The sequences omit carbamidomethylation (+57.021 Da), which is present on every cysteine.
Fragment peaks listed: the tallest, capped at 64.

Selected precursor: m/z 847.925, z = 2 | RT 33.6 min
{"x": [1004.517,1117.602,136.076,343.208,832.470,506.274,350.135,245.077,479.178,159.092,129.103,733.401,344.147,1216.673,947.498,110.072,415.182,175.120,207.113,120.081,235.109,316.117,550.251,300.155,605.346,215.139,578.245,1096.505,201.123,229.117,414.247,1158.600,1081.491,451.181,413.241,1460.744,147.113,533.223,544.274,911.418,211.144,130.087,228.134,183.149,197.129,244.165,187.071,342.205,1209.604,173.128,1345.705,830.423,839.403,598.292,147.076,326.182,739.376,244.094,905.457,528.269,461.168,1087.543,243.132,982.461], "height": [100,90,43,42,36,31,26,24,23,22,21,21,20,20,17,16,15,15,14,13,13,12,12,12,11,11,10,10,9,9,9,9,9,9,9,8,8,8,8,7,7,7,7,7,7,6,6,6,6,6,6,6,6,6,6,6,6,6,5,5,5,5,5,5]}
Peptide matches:
1. YADEVLGDVQVYPAR: almost certain
Share of listed intensity explained: 71%
Bonds covered: 12 of 14
Protein: Elongation factor 2 (EFT1, P32324)
Location: 192-206
Protein's organism: Saccharomyces cerevisiae
Termini: one end was not made by the enzyme
Order not shown by the fragments: Y1-A2, P13-A14
Explained peaks: 136.076 imm. Y, 175.120 y1, 187.071 int AD, 201.123 int EV-28, 207.113 a2, 228.134 int VQ, 229.117 int EV, 235.109 b2, 245.077 int DE, 316.117 int ADE, 326.182 y3-17, 342.205 int EVL, 343.208 y3, 344.147 int DEV, 350.135 b3, 415.182 int ADEV, 451.181 a4, 461.168 b4-18, 479.178 b4, 506.274 y4, 550.251 a5, 578.245 b5, 605.346 y5, 733.401 y6, 832.470 y7, 839.403 precursor-17^2, 947.498 y8, 1004.517 y9, 1117.602 y10, 1216.673 y11, 1345.705 y12, 1460.744 y13

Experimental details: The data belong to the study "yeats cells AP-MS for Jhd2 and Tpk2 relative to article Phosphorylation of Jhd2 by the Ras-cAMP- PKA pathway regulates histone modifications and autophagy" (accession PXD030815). The sample originates from Saccharomyces cerevisiae. Sample conditions: material: affinity-purified protein complexes from cell lysate; medium: YPD rich medium; time: grown to OD600 1.0; extract: anti-FLAG or IgG bead affinity purification, on-bead trypsin digest. The proteins were cleaved with trypsin. Mass spectrometer Q Exactive HF, fragmentation HCD.